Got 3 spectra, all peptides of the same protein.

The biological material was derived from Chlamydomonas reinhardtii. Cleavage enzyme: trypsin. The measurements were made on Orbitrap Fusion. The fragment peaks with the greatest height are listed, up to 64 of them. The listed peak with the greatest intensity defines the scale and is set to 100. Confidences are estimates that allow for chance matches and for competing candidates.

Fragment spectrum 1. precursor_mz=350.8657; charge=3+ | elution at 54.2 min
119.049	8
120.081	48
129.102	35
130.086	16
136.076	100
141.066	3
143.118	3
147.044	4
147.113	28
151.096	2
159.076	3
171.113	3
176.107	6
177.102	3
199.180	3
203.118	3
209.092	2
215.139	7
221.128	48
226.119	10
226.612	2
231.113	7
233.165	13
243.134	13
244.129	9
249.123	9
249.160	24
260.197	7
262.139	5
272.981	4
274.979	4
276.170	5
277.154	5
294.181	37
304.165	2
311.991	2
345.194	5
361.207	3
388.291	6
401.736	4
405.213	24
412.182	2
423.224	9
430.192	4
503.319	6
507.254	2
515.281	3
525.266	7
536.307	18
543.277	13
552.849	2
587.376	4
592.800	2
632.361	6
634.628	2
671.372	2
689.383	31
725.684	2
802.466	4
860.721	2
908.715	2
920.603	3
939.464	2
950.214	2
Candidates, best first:
  TFLGEDKLK [99%]
Annotated peaks: 221.128 [a2], 120.081 [Imm-F], 129.102 [y1-H2O], 689.383 [y6], 147.113 [y1], 130.086 [y1-NH3], 249.123 [b2], 231.113 [b2-H2O], 260.197 [y2], 503.319 [y4], 388.291 [y3], 632.361 [y5], 345.194 [y6 2+], 430.192 [int GEDK], 401.736 [y7 2+], 802.466 [y7], 671.372 [y6-H2O]

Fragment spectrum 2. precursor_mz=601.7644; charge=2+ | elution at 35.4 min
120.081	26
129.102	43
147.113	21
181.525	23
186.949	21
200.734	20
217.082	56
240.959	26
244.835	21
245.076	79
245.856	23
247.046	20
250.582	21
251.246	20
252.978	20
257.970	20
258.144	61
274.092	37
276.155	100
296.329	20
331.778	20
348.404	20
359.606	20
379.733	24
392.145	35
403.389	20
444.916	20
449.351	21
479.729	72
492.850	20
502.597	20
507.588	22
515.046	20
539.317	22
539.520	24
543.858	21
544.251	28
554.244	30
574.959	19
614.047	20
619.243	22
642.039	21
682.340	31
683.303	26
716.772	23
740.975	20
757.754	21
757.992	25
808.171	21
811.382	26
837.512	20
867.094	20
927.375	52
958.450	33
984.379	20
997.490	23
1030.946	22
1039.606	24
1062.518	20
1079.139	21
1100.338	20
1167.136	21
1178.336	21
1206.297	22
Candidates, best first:
  DEFEKYDEK [99%]
Annotated peaks: 276.155 [y2], 245.076 [b2], 479.729 [y7 2+], 258.144 [y2-H2O], 217.082 [a2], 927.375 [b7], 129.102 [y1-H2O], 392.145 [b3], 958.450 [y7], 682.340 [y5], 554.244 [y4], 544.251 [y8 2+], 120.081 [Imm-F], 811.382 [y6], 147.113 [y1]

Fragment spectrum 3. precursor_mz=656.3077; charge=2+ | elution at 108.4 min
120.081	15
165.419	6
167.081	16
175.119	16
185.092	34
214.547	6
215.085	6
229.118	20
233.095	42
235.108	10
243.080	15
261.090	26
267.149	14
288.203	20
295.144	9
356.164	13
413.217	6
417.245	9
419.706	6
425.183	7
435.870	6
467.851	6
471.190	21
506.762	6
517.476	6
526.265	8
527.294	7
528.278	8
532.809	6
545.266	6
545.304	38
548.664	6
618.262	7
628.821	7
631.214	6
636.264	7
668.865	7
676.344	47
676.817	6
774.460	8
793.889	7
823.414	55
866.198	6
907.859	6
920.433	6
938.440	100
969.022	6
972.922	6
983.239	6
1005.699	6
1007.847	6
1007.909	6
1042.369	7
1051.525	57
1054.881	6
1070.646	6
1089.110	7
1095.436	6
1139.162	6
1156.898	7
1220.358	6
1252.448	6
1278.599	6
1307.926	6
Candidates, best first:
  EMLDFMQELR [99%]
Annotated peaks: 938.440 [y7], 1051.525 [y8], 823.414 [y6], 676.344 [y5], 233.095 [a2], 545.304 [y4], 261.090 [b2], 471.190 [b4-H2O], 288.203 [y2], 229.118 [int LD], 175.119 [y1], 243.080 [b2-H2O], 120.081 [Imm-F], 356.164 [b3-H2O], 417.245 [y3], 528.278 [y4-NH3], 526.265 [y8 2+], 527.294 [y4-H2O], 618.262 [b5-H2O], 636.264 [b5], 920.433 [y7-H2O]

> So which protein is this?
Phosphomannomutase (CHLRE_14g626900v5, A0A2K3CYC9).

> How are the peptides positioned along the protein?
EMLDFMQELR (26-35), TFLGEDKLK (88-96), DEFEKYDEK (141-149).

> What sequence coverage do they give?
Covered: 28 of 244 residues = 11%.